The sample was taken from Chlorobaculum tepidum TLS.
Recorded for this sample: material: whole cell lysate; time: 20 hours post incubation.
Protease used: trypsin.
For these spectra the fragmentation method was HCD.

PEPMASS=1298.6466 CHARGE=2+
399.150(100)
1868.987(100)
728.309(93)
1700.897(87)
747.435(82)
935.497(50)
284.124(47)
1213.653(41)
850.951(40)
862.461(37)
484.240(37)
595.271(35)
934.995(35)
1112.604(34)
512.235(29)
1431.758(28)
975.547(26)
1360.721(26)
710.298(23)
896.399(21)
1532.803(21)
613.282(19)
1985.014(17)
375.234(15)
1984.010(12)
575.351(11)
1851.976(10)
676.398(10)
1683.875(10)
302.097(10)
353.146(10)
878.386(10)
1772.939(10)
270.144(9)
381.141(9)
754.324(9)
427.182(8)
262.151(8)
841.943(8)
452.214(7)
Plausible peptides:
1. PADDLTDPAPATAFTHLDATTVLSR - 99%
Chemical formula: C113H178N30O40; Monoisotopic mass: 2595.2817 Da; Error: -1.2 ppm; Intensity explained: 95%; Bonds covered: 18 of 24; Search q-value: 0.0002; Precursor neutral mass: 2595.279 Da
Peak annotations: 262.15 (y2); 270.14 (int(PAT)); 284.12 (b3); 302.10 (int(ADD)); 375.23 (y3); 381.14 (b4-H2O); 399.15 (b4); 484.24 (a5); 512.24 (b5); 575.35 (y5); 595.27 (b6-H2O); 613.28 (b6); 676.40 (y6); 710.30 (b7-H2O); 728.31 (b7); 747.44 (y7); 841.94 (y16-H2O++); 850.95 (y16++); 862.46 (y8); 878.39 (b9-H2O); 896.40 (b9); 935.00 (y18++); 935.50 (y18++ isotope); 975.55 (y9); 1112.60 (y10); 1213.65 (y11); 1360.72 (y12); 1431.76 (y13); 1532.80 (y14); 1683.88 (y16-NH3); 1700.90 (y16); 1868.99 (y18); 1984.01 (y19); 1985.01 (y19 isotope)